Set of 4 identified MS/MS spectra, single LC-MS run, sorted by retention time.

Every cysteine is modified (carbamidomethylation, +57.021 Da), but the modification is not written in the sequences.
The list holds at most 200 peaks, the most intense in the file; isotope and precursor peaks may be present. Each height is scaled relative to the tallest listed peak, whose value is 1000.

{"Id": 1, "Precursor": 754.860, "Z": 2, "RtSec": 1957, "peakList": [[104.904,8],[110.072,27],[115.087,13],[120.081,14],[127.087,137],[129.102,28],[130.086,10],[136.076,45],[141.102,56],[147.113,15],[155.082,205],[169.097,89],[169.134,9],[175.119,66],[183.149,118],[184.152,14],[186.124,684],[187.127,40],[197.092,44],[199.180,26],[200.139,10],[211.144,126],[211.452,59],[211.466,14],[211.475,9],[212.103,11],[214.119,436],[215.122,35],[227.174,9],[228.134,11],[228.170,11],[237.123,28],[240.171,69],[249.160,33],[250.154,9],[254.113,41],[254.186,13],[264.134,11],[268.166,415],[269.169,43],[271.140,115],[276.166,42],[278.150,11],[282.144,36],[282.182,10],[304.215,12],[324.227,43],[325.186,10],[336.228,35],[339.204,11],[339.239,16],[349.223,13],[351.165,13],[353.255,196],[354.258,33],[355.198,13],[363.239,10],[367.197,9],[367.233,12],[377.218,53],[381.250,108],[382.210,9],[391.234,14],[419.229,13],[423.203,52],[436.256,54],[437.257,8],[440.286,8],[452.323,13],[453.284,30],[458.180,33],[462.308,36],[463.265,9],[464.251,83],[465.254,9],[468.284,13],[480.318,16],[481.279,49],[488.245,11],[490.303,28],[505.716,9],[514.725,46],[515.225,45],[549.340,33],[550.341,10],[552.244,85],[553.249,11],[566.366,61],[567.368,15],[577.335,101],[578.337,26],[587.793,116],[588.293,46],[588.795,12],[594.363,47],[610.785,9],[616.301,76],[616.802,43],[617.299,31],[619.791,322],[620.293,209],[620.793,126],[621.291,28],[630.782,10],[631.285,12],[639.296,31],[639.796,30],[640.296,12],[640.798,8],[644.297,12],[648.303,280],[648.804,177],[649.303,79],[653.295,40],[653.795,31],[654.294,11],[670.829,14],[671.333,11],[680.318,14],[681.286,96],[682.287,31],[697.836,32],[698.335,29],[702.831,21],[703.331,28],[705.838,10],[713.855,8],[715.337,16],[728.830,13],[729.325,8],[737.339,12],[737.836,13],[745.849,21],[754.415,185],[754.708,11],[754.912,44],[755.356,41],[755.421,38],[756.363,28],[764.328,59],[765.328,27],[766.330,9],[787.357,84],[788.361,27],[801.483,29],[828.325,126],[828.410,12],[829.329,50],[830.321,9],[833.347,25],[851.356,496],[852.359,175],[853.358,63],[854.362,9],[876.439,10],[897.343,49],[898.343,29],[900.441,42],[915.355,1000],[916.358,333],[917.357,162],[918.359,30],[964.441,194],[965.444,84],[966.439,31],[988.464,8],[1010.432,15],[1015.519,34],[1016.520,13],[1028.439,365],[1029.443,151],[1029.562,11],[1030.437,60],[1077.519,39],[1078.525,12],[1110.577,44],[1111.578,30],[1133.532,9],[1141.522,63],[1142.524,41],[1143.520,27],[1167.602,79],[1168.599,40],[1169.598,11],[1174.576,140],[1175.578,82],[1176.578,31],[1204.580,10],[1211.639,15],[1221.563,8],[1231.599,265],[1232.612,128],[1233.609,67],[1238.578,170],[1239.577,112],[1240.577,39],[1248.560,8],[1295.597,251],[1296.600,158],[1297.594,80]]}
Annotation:
175.119 y_1+
276.166 y_2+
423.203 y_3+
552.244 y_4+
681.286 y_5+
828.325 y_6+
915.355 y_7+
458.180 y_7++
1028.439 y_8+
514.725 y_8++
1141.522 y_9+
1238.578 y_10+
619.791 y_10++
1295.597 y_11+
648.303 y_11++
697.836 y_12++
214.119 b_2+
271.140 b_3+
481.279 b_5+
594.363 b_6+
488.245 y_4-CH4SO+
764.328 y_6-CH4SO+
851.356 y_7-CH4SO+
897.343 y_7-H2O+
964.441 y_8-CH4SO+
1010.432 y_8-H2O+
505.716 y_8-H2O++
1077.519 y_9-CH4SO+
1174.576 y_10-CH4SO+
587.793 y_10-CH4SO++
610.785 y_10-H2O++
1231.599 y_11-CH4SO+
616.301 y_11-CH4SO++
639.296 y_11-H2O++
197.092 b_2-NH3+
254.113 b_3-NH3+
351.165 b_4-NH3+
463.265 b_5-H2O+
464.251 b_5-NH3+
577.335 b_6-NH3+
186.124 a_2+
453.284 a_5+
566.366 a_6+
745.849 prec-H2O++
127.087 int. GP-CO
155.082 int. GP
183.149 int. PL-CO
199.180 int. LI-CO
211.144 int. PL
227.174 int. LI
268.166 int. GPL
324.227 int. PLI
367.233 int. VGPL
381.250 int. GPLI
184.152 int. PL-CO isotope
187.127 a_2+ isotope
215.122 b_2+ isotope
269.169 int. GPL isotope
465.254 b_5-NH3+ isotope
515.225 y_8++ isotope
553.249 y_4+ isotope
567.368 a_6+ isotope
578.337 b_6-NH3+ isotope
588.293 y_10-CH4SO++ isotope
588.795 y_10-CH4SO++ 2nd isotope
616.802 y_11-CH4SO++ isotope
617.299 y_11-CH4SO++ 2nd isotope
620.293 y_10++ isotope
620.793 y_10++ 2nd isotope
621.291 y_10++ 3rd isotope
639.796 y_11-H2O++ isotope
640.296 y_11-H2O++ 2nd isotope
640.798 y_11-H2O++ 3rd isotope
648.804 y_11++ isotope
649.303 y_11++ 2nd isotope
682.287 y_5+ isotope
698.335 y_12++ isotope
765.328 y_6-CH4SO+ isotope
766.330 y_6-CH4SO+ 2nd isotope
829.329 y_6+ isotope
852.359 y_7-CH4SO+ isotope
853.358 y_7-CH4SO+ 2nd isotope
854.362 y_7-CH4SO+ 3rd isotope
898.343 y_7-H2O+ isotope
916.358 y_7+ isotope
917.357 y_7+ 2nd isotope
918.359 y_7+ 3rd isotope
965.444 y_8-CH4SO+ isotope
966.439 y_8-CH4SO+ 2nd isotope
1029.443 y_8+ isotope
1030.437 y_8+ 2nd isotope
1078.525 y_9-CH4SO+ isotope
1142.524 y_9+ isotope
1143.520 y_9+ 2nd isotope
1175.578 y_10-CH4SO+ isotope
1176.578 y_10-CH4SO+ 2nd isotope
1232.612 y_11-CH4SO+ isotope
1233.609 y_11-CH4SO+ 2nd isotope
1239.577 y_10+ isotope
1240.577 y_10+ 2nd isotope
1296.600 y_11+ isotope
1297.594 y_11+ 2nd isotope
Peptide: NVGPLISM(ox)EEM(ox)TR, probability 0.99
Modified residues: oxidation on M8 and oxidation on M11
Calculated mass: 1507.7011 Da
Backbone bonds with an ion: 12 of 12
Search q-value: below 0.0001
Observed mass: 1507.705 Da
Stretches of unproven order: none

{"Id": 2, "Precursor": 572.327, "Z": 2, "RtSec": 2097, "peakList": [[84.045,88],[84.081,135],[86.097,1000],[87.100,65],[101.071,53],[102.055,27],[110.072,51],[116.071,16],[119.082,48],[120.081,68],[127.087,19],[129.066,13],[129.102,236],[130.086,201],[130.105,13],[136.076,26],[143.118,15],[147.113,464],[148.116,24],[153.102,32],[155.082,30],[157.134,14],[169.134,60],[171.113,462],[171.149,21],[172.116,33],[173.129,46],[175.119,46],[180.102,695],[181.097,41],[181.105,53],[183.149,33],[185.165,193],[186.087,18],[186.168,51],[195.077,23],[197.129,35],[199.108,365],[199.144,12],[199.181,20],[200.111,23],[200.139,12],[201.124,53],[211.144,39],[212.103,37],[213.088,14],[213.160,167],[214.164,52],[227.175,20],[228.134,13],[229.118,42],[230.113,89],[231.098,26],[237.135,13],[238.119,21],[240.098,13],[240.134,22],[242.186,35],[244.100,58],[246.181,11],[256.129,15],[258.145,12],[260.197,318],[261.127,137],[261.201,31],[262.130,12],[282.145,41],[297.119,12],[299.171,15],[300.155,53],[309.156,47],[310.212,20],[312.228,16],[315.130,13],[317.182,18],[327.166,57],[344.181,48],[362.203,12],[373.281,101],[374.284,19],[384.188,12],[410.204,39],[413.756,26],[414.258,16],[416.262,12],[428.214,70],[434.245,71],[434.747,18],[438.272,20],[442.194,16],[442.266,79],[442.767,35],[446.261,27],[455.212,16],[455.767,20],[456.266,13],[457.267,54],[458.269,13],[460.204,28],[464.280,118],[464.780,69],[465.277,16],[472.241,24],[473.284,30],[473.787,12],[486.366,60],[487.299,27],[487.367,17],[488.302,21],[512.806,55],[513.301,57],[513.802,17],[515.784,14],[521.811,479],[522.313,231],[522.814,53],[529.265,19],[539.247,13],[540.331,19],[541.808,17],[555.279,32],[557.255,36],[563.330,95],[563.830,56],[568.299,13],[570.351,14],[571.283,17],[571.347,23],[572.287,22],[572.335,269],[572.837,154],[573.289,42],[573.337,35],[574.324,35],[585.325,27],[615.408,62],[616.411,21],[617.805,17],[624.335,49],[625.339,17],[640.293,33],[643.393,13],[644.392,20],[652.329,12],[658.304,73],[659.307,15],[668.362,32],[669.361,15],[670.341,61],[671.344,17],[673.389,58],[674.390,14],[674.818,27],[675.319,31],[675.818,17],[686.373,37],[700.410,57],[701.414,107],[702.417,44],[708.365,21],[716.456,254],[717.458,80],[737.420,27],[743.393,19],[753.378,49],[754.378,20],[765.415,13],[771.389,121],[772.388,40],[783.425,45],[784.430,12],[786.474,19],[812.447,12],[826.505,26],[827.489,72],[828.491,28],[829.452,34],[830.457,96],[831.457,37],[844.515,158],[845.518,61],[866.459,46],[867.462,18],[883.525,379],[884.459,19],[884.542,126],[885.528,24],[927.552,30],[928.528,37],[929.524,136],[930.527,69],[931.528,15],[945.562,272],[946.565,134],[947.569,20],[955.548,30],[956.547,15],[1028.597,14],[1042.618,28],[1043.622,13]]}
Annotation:
147.113 y_1+
260.197 y_2+
446.261 y_4+
574.324 y_5+
673.389 y_6+
786.474 y_7+
883.525 y_8+
442.266 y_8++
515.784 y_9++
261.127 b_2+
884.459 b_8+
129.102 y_1-H2O+
130.086 y_1-NH3+
242.186 y_2-H2O+
197.129 b_2-CH4SO+
540.331 prec-CH4SO++
282.145 int. GEI-H2O
297.119 int. QGE-H2O
300.155 int. GEI
310.212 int. PLV
315.130 int. QGE
428.214 int. QGEI
438.272 int. PLVQ
624.335 int. PLVQGE
84.045 imm E-H2O
84.081 imm K-NH3
86.097 imm L/I
101.071 imm Q
102.055 imm E
87.100 imm L/I isotope
130.105 y_1-H2O+ isotope
148.116 y_1+ isotope
261.201 y_2+ isotope
262.130 b_2+ isotope
442.767 y_8++ isotope
625.339 int. PLVQGE isotope
674.390 y_6+ isotope
Peptide: LM(ox)PLVQGEIK, probability 0.99
Modified residues: oxidation on M2
Calculated mass: 1142.6369 Da
Backbone bonds with an ion: 8 of 9
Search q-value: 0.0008
Observed mass: 1142.639 Da
Stretches of unproven order: G7-E8
Probable co-eluting peptide: IVVEGGVAAGIR/2 at m/z 570.84, with y_1+ 175.119, b_2+ 213.160, b_3+ 312.228, y_4+ 416.262, y_5+ 487.299, y_7+ 643.393, y_8+ 700.410, y_9+ 829.452, y_10+ 928.528

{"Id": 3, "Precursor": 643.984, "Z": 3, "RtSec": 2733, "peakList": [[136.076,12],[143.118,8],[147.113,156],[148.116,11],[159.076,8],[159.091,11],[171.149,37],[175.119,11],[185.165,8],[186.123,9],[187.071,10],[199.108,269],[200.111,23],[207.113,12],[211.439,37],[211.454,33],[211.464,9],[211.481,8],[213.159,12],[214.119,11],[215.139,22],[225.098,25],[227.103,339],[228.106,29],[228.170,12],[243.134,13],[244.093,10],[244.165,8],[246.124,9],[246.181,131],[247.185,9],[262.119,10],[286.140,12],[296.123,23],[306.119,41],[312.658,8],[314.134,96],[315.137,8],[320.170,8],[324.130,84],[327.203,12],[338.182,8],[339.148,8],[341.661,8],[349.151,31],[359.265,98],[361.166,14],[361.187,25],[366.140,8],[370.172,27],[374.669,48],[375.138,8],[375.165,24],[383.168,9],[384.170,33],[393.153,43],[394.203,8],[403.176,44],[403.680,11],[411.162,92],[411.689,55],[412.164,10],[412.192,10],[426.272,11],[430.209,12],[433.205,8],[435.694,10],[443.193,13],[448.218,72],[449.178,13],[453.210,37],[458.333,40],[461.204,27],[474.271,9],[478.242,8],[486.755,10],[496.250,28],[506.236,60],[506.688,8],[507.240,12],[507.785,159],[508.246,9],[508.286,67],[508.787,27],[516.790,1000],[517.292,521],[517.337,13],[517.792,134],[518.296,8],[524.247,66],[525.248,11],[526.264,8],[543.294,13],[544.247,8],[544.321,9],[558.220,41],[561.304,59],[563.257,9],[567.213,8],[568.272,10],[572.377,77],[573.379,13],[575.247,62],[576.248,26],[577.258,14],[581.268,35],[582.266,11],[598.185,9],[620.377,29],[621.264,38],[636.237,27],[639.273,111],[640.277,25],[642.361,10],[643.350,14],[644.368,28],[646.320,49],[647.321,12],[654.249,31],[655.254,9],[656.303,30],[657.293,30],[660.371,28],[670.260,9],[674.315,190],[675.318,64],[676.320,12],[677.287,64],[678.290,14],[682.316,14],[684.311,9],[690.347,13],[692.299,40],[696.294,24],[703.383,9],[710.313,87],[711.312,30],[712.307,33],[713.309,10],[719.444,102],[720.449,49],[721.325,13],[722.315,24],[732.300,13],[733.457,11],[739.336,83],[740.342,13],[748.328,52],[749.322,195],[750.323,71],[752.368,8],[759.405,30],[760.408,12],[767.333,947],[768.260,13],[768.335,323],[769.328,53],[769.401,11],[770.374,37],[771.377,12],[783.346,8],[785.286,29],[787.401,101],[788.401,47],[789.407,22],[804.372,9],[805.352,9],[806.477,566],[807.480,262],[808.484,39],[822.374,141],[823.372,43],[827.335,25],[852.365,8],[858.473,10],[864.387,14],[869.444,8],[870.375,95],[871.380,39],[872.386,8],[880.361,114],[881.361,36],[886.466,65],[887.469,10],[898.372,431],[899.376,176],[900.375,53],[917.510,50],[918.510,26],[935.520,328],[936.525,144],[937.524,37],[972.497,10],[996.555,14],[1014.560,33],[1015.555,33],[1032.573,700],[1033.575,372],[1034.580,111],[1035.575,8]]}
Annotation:
147.113 y_1+
246.181 y_2+
359.265 y_3+
458.333 y_4+
572.377 y_5+
719.444 y_6+
806.477 y_7+
935.520 y_8+
1032.573 y_9+
516.790 y_9++
187.071 b_2+
324.130 b_3+
411.162 b_4+
524.247 b_5+
639.273 b_6+
710.313 b_7+
767.333 b_8+
384.170 b_8++
898.372 b_9+
228.170 y_2-H2O+
917.510 y_8-H2O+
1014.560 y_9-H2O+
1015.555 y_9-NH3+
507.785 y_9-H2O++
306.119 b_3-H2O+
393.153 b_4-H2O+
506.236 b_5-H2O+
621.264 b_6-H2O+
692.299 b_7-H2O+
749.322 b_8-H2O+
375.165 b_8-H2O++
880.361 b_9-H2O+
159.076 a_2+
383.168 a_4+
496.250 a_5+
682.316 a_7+
739.336 a_8+
870.375 a_9+
185.165 int. VL-CO
186.123 int. NV-CO
199.108 int. PE-CO
213.159 int. VL
214.119 int. NV
225.098 int. HS
227.103 int. PE
244.093 int. DAG
262.119 int. FN
296.123 int. PES-H2O
314.134 int. PES
320.170 int. HSI-H2O
327.203 int. NVL
338.182 int. HSI
349.151 int. SFN
361.187 int. FNV
426.272 int. NVLV
448.218 int. SFNV
453.210 int. HSID
461.204 int. PESF
474.271 int. FNVL
575.247 int. PESFN
674.315 int. PESFNV
148.116 y_1+ isotope
200.111 int. PE-CO isotope
228.106 int. PE isotope
247.185 y_2+ isotope
315.137 int. PES isotope
412.164 b_4+ isotope
507.240 b_5-H2O+ isotope
508.286 y_9-H2O++ isotope
508.787 y_9-H2O++ 2nd isotope
517.292 y_9++ isotope
517.792 y_9++ 2nd isotope
518.296 y_9++ 3rd isotope
525.248 b_5+ isotope
573.379 y_5+ isotope
576.248 int. PESFN isotope
640.277 b_6+ isotope
675.318 int. PESFNV isotope
676.320 int. PESFNV 2nd isotope
711.312 b_7+ isotope
720.449 y_6+ isotope
740.342 a_8+ isotope
750.323 b_8-H2O+ isotope
768.335 b_8+ isotope
807.480 y_7+ isotope
808.484 y_7+ 2nd isotope
871.380 a_9+ isotope
872.386 a_9+ 2nd isotope
881.361 b_9-H2O+ isotope
899.376 b_9+ isotope
900.375 b_9+ 2nd isotope
918.510 y_8-H2O+ isotope
936.525 y_8+ isotope
937.524 y_8+ 2nd isotope
1033.575 y_9+ isotope
1034.580 y_9+ 2nd isotope
1035.575 y_9+ 3rd isotope
Peptide: GEHSIDAGMPESFNVLVK, probability 0.99
Modified residues: none
Calculated mass: 1928.9302 Da
Backbone bonds with an ion: 16 of 17
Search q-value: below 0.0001
Observed mass: 1928.930 Da
Stretches of unproven order: G1-E2

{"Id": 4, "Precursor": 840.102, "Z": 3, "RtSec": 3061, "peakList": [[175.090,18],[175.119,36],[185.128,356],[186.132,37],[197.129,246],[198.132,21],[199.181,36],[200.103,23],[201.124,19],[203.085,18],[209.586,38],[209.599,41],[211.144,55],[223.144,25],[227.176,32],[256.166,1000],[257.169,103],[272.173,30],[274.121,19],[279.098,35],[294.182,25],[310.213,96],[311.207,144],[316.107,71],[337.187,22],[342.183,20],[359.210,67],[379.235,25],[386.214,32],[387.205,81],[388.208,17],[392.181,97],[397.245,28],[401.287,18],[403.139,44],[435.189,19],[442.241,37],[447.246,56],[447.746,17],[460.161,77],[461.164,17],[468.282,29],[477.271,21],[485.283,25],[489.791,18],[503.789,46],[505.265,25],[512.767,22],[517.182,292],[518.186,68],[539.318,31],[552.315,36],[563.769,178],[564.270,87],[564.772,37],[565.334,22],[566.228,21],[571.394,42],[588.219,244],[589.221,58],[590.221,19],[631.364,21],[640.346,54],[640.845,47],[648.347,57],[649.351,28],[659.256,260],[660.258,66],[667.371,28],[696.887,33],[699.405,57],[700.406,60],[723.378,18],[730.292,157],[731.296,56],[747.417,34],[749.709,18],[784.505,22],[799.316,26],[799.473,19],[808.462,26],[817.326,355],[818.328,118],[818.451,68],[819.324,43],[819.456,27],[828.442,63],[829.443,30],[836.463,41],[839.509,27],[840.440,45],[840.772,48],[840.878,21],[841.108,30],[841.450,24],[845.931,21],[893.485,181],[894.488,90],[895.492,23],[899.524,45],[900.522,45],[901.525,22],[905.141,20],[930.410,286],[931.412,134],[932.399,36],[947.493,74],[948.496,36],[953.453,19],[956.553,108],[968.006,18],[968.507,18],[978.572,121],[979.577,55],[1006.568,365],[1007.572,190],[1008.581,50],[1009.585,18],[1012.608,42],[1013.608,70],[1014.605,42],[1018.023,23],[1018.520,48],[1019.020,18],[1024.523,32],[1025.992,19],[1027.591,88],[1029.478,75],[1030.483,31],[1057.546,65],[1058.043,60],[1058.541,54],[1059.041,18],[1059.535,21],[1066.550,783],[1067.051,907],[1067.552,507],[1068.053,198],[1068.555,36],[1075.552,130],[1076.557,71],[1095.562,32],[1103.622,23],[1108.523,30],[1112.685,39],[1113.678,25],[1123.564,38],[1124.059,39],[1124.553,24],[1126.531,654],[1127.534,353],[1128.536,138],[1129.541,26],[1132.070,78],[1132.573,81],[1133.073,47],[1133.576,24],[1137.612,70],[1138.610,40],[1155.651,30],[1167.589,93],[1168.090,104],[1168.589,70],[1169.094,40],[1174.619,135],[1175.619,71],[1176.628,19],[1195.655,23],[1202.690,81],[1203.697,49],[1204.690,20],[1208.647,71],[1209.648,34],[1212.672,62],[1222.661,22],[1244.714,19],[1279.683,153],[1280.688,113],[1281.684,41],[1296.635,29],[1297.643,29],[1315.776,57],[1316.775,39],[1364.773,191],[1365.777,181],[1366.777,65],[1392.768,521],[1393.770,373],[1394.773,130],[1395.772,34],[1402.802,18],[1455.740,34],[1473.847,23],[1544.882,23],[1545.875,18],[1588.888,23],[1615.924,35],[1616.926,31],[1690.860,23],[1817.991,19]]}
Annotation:
316.107 y_2+
403.139 y_3+
460.161 y_4+
517.182 y_5+
588.219 y_6+
659.256 y_7+
730.292 y_8+
817.326 y_9+
930.410 y_10+
1029.478 y_11+
1126.531 y_12+
563.769 y_12++
1296.635 y_14+
1690.860 y_18+
845.931 y_18++
1018.023 y_21++
1066.550 y_22++
1132.070 y_23++
1167.589 y_24++
185.128 b_2+
256.166 b_3+
387.205 b_4+
828.442 b_8+
1222.661 b_12+
1279.683 b_13+
640.346 b_13++
1392.768 b_14+
696.887 b_14++
1588.888 b_16+
799.316 y_9-H2O+
1108.523 y_12-H2O+
1057.546 y_22-H2O++
1123.564 y_23-NH3++
359.210 a_4+
1364.773 a_14+
175.090 int. AM-CO
197.129 int. PV
200.103 int. AAG
201.124 int. SI
203.085 int. AM
211.144 int. IP
310.213 int. IPV
397.245 int. PVIS
442.241 int. PTSR
468.282 int. PSIGI
539.318 int. PVISAA
565.334 int. PPSIGI
186.132 b_2+ isotope
198.132 int. PV isotope
257.169 b_3+ isotope
388.208 b_4+ isotope
461.164 y_4+ isotope
518.186 y_5+ isotope
564.270 y_12++ isotope
564.772 y_12++ 2nd isotope
589.221 y_6+ isotope
590.221 y_6+ 2nd isotope
640.845 b_13++ isotope
660.258 y_7+ isotope
731.296 y_8+ isotope
818.328 y_9+ isotope
819.324 y_9+ 2nd isotope
829.443 b_8+ isotope
931.412 y_10+ isotope
1018.520 y_21++ isotope
1019.020 y_21++ 2nd isotope
1030.483 y_11+ isotope
1058.043 y_22-H2O++ isotope
1058.541 y_22-H2O++ 2nd isotope
1059.041 y_22-H2O++ 3rd isotope
1067.051 y_22++ isotope
1067.552 y_22++ 2nd isotope
1068.053 y_22++ 3rd isotope
1124.059 y_23-NH3++ isotope
1124.553 y_23-NH3++ 2nd isotope
1127.534 y_12+ isotope
1128.536 y_12+ 2nd isotope
1129.541 y_12+ 3rd isotope
1132.573 y_23++ isotope
1133.073 y_23++ 2nd isotope
1133.576 y_23++ 3rd isotope
1168.090 y_24++ isotope
1168.589 y_24++ 2nd isotope
1169.094 y_24++ 3rd isotope
1280.688 b_13+ isotope
1281.684 b_13+ 2nd isotope
1297.643 y_14+ isotope
1365.777 a_14+ isotope
1366.777 a_14+ 2nd isotope
1393.770 b_14+ isotope
1394.773 b_14+ 2nd isotope
1395.772 b_14+ 3rd isotope
Peptide: ALAMPTSRPPSIGIPVISAAAGGSCH, probability 0.99
Modified residues: only the fixed ones
Calculated mass: 2517.2832 Da
Backbone bonds with an ion: 18 of 25
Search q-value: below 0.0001
Observed mass: 2517.284 Da
Stretches of unproven order: A1-L2, T6-R8, P9-I12, C25-H26

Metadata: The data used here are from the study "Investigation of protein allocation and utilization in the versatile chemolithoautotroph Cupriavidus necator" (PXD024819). Derived from Cupriavidus necator H16. Recorded for this sample: strain: H16 (DSM 428); genome: GCA_000009285.2; material: whole cells; setting: chemostat steady state; medium: minimal medium, ammonium limitation (fructose carbon source); dilution rate: 0.25 per hour. Proteolytic enzyme: trypsin. MS instrument: Q Exactive HF | fragmentation: HCD.